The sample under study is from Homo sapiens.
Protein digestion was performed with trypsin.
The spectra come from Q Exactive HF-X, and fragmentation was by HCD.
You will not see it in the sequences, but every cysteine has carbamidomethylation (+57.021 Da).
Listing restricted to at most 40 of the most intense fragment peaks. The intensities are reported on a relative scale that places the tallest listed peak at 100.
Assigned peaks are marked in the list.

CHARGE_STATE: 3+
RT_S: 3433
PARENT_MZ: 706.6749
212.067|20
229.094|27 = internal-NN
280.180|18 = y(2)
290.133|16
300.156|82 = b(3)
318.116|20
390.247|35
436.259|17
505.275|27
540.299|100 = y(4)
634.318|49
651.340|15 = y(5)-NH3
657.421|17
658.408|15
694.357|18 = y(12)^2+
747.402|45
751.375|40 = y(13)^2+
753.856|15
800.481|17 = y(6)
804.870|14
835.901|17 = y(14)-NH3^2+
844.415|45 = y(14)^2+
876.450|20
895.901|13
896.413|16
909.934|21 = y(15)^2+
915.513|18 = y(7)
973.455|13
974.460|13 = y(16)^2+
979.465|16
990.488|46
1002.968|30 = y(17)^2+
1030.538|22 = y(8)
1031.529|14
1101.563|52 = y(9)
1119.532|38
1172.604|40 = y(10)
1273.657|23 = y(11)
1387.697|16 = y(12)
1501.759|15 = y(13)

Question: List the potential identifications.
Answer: LGEMWNNTAADDK[+4.0251]QPYEK[+4.0251]
Assignment confidence: 0.99
Also possible: none close

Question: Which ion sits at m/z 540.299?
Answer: That's y(4) at m/z 540.299, in other words the last 4 residues (PYEK), charge 1+.

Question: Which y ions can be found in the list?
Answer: y2, y4, y6, y7, y8, y9, y10, y11, y12, y13, y14, y15, y16 and y17.

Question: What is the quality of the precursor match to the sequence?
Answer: Compared with the calculated m/z (706.6731), the error amounts to +2.5 ppm.

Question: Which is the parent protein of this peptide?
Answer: High mobility group protein B1 (HMGB1, P09429), residues 129 to 146.